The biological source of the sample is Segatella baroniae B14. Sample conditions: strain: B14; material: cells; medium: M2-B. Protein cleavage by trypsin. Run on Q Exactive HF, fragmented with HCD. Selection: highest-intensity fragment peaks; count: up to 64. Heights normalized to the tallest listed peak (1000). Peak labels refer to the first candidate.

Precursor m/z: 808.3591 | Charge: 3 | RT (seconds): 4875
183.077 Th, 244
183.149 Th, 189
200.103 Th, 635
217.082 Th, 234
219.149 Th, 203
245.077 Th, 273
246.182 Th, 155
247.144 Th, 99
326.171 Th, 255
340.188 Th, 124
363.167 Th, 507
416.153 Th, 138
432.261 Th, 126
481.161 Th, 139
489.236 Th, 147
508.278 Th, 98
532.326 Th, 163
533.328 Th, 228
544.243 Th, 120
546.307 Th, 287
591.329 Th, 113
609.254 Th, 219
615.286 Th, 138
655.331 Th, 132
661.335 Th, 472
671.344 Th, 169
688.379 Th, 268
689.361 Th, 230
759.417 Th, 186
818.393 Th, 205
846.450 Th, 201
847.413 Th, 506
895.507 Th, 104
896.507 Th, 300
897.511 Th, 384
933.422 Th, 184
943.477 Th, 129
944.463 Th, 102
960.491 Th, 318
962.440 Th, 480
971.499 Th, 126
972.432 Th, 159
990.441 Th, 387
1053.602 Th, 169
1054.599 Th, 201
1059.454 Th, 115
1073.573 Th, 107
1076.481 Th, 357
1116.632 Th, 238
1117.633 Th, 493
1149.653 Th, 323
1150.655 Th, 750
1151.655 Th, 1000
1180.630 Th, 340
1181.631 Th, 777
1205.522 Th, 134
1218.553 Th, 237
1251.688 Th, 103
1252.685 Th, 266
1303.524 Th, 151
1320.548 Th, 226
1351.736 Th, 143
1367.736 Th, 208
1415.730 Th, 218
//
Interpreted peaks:
y2 246.18
int(PID) 326.17
y3 432.26
b4 489.24
y4 546.31
int(PIDSIE) 655.33
y5 661.34
b6-H2O 671.34
b6 689.36
b7 818.39
y6 847.41
b8 933.42
y7 962.44
b9-H2O 972.43
b9 990.44
y8-NH3 1059.45
y8 1076.48
y9 1205.52
b11 1218.55
y10-NH3 1303.52
y10 1320.55
Likeliest peptide: YPIDSIEDGLDENDWDNWVK
Match confidence: 99%
Mods: none
Chemical formula: C108H151N25O39
Monoisotopic mass: 2422.0601 Da
Mass error: -1.9 ppm
Backbone bonds with an ion: 14 of 19
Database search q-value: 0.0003
Taxon: Segatella baroniae
Neutral mass: 2422.055 Da
Apparently also in the isolation window: AQYAPIELIASYM[Oxidation]K [z=2] - b2 200.10, b3 363.17, y4 544.24, y5 615.29, y10 1180.63